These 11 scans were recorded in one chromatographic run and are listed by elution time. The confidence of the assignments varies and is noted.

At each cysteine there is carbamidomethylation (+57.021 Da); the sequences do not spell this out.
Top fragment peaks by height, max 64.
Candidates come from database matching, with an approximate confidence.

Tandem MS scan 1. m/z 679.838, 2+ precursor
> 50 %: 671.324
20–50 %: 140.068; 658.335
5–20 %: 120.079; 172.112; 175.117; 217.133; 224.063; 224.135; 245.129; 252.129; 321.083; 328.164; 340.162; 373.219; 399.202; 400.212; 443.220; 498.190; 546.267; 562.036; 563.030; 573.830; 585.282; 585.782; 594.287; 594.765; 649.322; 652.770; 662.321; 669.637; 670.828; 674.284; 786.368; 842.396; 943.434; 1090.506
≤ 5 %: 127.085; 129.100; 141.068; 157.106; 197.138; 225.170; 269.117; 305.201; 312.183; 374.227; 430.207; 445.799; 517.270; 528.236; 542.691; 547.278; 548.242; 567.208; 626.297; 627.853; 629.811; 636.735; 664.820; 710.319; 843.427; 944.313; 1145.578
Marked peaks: 175.117 is y1; 312.183 is y2; 443.220 is y3; 842.396 is y8; 943.434 is y9; 1090.506 is y10; 594.287 is y11^2; 517.270 is b4; 157.106 is y1-18; 585.282 is y11-18^2; 585.782 is y11-17^2; 399.202 is b3-17; 670.828 is prec-18^2; 671.324 is prec-17^2; 120.079 is F immonium
Candidate peptides:
- K(carb)PFTGGDAVMHR (highly likely)
Formula: C58H91N19O17S; Monoisotopic mass: 1357.6561 Da; Matched intensity: 37%; Bond coverage: 7 of 11

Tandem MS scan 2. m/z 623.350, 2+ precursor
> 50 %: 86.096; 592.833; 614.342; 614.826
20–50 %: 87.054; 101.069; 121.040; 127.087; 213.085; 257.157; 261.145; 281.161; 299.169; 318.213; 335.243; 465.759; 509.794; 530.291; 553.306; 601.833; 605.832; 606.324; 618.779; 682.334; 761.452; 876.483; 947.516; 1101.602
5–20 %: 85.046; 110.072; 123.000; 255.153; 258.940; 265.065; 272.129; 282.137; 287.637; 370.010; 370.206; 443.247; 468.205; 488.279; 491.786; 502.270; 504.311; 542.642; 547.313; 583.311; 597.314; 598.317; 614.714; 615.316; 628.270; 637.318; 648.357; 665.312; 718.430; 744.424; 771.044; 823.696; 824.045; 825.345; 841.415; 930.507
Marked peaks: 318.213 is y2; 547.313 is y4; 648.357 is y5; 761.452 is y6; 876.483 is y7; 947.516 is y8; 299.169 is b3; 370.206 is b4; 598.317 is b6; 530.291 is y4-17; 744.424 is y6-17; 930.507 is y8-17; 281.161 is b3-18; 468.205 is b5-17; 682.334 is b7-17; 101.069 is a1; 614.342 is prec-18^2; 614.826 is prec-17^2; 86.096 is L/I immonium
Candidate peptides:
- QGIADLTTQKK(carb) (more likely than not)
- QGIADLTTQK(carb)K (less likely)
Too few site-determining ions to place the modification firmly.

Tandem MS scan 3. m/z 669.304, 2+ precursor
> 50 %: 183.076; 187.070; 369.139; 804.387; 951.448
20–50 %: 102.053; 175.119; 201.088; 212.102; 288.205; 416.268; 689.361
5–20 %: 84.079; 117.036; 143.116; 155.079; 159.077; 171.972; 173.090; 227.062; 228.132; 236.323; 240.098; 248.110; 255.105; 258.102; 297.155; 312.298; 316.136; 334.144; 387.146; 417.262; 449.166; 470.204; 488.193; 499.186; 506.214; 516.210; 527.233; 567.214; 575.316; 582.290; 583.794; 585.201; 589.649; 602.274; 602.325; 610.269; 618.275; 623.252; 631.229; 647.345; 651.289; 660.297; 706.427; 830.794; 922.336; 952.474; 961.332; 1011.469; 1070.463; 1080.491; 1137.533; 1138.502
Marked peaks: 175.119 is y1; 288.205 is y2; 416.268 is y4; 602.325 is y6; 689.361 is y7; 804.387 is y8; 951.448 is y9; 1080.491 is y10; 1137.533 is y11; 201.088 is b2; 387.146 is b4; 922.336 is b9; 183.076 is b2-18; 240.098 is b3-18; 369.139 is b4-18; 516.210 is b5-18; 631.229 is b6-18; 102.053 is a1; 173.090 is a2; 660.297 is prec-18^2; 159.077 is int GE-28; 187.070 is int GE; 449.166 is int GEFD
Candidate peptides:
- EAGEFDSS(fo)AGAIR (highly likely)
Formula: C55H84N16O23; Monoisotopic mass: 1336.5895 Da; Matched intensity: 57%; Bond coverage: 9 of 12

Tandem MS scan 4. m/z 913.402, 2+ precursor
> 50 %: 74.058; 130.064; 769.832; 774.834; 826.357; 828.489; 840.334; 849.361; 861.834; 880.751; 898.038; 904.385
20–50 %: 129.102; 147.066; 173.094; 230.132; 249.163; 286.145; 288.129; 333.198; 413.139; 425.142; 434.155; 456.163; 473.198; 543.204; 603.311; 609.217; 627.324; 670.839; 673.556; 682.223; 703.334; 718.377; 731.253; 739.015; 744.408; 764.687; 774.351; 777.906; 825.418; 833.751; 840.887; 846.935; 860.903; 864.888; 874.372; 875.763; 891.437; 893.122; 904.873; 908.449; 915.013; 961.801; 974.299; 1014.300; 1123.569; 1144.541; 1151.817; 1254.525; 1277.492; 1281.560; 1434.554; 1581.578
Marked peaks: 1144.541 is y9; 1281.560 is y10; 769.832 is y13^2; 288.129 is b2; 840.334 is b14^2; 129.102 is y1-18; 74.058 is a1; 904.385 is prec-18^2; 904.873 is prec-17^2
Candidate peptides:
- TWDAADYEGEKEYVK plus a sodium ion in place of a proton (+21.982 Da), site not determined (less likely)

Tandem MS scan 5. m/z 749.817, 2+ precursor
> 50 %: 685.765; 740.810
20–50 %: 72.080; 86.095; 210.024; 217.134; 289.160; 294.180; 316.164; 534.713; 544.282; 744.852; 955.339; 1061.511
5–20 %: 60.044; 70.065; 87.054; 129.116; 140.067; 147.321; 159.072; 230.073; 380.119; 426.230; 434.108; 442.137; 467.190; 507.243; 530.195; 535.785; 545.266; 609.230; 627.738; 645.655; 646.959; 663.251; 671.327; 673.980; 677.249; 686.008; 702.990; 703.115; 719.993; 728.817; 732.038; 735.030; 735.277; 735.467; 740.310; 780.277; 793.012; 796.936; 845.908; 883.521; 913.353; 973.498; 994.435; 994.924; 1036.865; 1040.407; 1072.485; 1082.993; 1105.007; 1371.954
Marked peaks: none made
Candidate peptides: no reliable match

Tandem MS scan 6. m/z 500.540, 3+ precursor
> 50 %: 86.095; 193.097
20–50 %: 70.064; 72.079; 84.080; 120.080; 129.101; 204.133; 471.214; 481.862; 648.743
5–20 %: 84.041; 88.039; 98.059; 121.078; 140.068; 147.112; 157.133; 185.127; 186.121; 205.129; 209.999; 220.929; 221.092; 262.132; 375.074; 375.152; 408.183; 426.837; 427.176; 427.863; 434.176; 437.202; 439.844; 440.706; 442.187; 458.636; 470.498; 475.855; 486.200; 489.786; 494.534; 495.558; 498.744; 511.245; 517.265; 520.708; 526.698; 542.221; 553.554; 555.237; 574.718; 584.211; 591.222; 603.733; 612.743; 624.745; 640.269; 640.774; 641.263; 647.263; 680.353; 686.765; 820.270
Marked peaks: 147.112 is y1; 204.133 is y2; 640.269 is y11^2; 427.176 is y11^3; 221.092 is b2; 820.270 is b7; 129.101 is y1-18; 186.121 is y2-18; 574.718 is y10-18^2; 193.097 is a2; 494.534 is prec-18^3; 72.079 is V immonium; 84.080 is K-17 immonium; 86.095 is L/I immonium; 88.039 is D immonium; 120.080 is F immonium; 640.774 is y11^2 M+1
Candidate peptides:
- GYIDGFEFVDDGK, carrying a calcium ion in place of two protons (+37.947 Da) at an undetermined site (about even)

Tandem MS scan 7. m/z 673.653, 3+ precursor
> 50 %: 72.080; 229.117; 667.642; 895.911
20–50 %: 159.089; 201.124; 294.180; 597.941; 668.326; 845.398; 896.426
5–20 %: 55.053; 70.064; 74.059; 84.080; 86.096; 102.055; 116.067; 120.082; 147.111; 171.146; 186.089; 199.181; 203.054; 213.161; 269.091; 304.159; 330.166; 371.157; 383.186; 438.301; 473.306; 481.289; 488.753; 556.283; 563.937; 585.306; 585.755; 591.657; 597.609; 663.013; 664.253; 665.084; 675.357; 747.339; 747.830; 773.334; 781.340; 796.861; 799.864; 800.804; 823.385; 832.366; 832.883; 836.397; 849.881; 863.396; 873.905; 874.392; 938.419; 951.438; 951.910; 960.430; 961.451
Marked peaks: none made
Candidate peptides: no peptide assigned

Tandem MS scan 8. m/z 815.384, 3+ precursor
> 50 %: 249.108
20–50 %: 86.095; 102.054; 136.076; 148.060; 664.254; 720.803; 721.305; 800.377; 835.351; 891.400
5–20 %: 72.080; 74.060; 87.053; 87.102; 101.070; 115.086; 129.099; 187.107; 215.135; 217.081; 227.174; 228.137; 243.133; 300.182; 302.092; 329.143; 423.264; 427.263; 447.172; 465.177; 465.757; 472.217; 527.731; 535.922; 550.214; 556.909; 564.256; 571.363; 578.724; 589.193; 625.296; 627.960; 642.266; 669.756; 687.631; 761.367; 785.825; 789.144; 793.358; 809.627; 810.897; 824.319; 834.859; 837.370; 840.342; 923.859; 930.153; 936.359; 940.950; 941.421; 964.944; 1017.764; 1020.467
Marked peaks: 148.060 is y1; 249.108 is y2; 465.177 is y4; 564.256 is y5; 936.359 is b9; 550.214 is b10^2; 578.724 is b11^2; 664.254 is b13^2; 720.803 is b14^2; 834.859 is b16^2; 891.400 is b17^2; 940.950 is b18^2; 447.172 is y4-18; 187.107 is int VS; 217.081 is int SE; 243.133 is int IE; 72.080 is V immonium; 74.060 is T immonium; 86.095 is L/I immonium; 102.054 is E immonium; 136.076 is Y immonium; 721.305 is b14^2 M+1
Candidate peptides:
- DAS(fo)GHIDDPYGGNIEVLVVSETE (about even)
- (fo)-DASGHIDDPYGGNIEVLVVSETE (less likely)
Too few site-determining ions to place the modification firmly.

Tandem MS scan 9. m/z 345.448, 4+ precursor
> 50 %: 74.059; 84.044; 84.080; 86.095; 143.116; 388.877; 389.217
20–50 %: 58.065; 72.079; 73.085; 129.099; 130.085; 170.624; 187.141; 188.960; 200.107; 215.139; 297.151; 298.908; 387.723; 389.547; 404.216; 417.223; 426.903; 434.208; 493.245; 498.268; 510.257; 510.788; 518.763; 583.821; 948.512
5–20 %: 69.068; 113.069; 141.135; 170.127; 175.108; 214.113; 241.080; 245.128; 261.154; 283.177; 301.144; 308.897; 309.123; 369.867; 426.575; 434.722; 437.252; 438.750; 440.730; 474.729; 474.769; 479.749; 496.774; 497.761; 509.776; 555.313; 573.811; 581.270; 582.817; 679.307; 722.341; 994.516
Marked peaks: 74.059 is y1^2; 261.154 is y2; 994.516 is y9; 497.761 is y9^2; 582.817 is y11^2; 215.139 is b2; 722.341 is b7; 948.512 is b9; 129.099 is y1-18; 130.085 is y1-17; 573.811 is y11-18^2; 187.141 is a2; 72.079 is V immonium; 84.080 is K-17 immonium; 86.095 is L/I immonium
Candidate peptides:
- TLGIGELIIAVNK + a potassium ion in place of a proton (+37.956 Da) (site open) (highly likely)

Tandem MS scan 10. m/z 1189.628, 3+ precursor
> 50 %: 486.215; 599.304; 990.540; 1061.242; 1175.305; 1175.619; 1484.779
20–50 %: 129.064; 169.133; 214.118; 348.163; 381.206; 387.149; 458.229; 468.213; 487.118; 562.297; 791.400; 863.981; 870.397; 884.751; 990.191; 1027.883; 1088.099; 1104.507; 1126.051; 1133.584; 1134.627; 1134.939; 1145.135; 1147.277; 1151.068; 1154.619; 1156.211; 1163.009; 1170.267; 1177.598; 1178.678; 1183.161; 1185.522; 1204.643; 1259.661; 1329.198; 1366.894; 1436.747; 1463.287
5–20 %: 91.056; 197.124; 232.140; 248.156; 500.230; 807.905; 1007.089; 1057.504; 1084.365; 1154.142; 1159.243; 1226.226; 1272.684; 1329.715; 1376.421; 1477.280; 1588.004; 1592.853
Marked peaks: none made
Candidate peptides: no confident match

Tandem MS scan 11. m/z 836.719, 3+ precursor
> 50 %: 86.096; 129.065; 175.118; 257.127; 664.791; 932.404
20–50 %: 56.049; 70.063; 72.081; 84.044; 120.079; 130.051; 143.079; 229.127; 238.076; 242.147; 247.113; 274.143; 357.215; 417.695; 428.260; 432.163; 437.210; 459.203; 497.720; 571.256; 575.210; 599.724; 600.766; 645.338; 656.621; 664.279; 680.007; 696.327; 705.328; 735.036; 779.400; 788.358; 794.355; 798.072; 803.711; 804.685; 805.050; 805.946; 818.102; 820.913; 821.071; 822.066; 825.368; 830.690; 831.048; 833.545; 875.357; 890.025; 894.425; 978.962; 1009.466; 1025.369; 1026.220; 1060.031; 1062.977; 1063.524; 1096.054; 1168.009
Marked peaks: 175.118 is y1; 437.210 is y3; 779.400 is y6; 894.425 is y7; 932.404 is y16^2; 129.065 is b2; 257.127 is b3; 645.338 is b6; 875.357 is y15-17^2; 229.127 is a3; 70.063 is P immonium; 72.081 is V immonium; 84.044 is E-18 immonium; 86.096 is L/I immonium; 120.079 is F immonium
Candidate peptides:
- GAQQLFPDVFGEVTSDTQLFDR with a calcium ion in place of two protons (+37.947 Da) (unlocalised) (about even)

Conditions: Origin (species): Haloferax mediterranei ATCC 33500. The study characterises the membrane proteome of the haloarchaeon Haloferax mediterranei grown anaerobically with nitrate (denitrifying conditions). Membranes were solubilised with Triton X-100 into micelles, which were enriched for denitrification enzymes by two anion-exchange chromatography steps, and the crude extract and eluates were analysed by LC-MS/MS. Membrane pellet solubilised with Triton X-100, enriched by DEAE-Sepharose then Q-Sepharose; TCA precipitation, reduction, alkylation, trypsin in-solution digestion, C18 desalting; Agilent 1290 LC with AdvanceBio peptide mapping column, 6550 QTOF, positive ESI, Auto MS/MS top 20. Sample conditions: strain: R-4 (ATCC 33500); material: membrane fraction (detergent micelles); genotype: wild type; treatment: anaerobic with 50 mM nitrate (denitrifying); time: 6 days anaerobic incubation; medium: 20% salt water with 0.5% yeast extract; extract: Triton X-100 solubilised membrane proteins; method: reversed-phase peptide LC, positive ESI QTOF, Auto MS/MS. The protease used was trypsin. Fragmentation used: CID.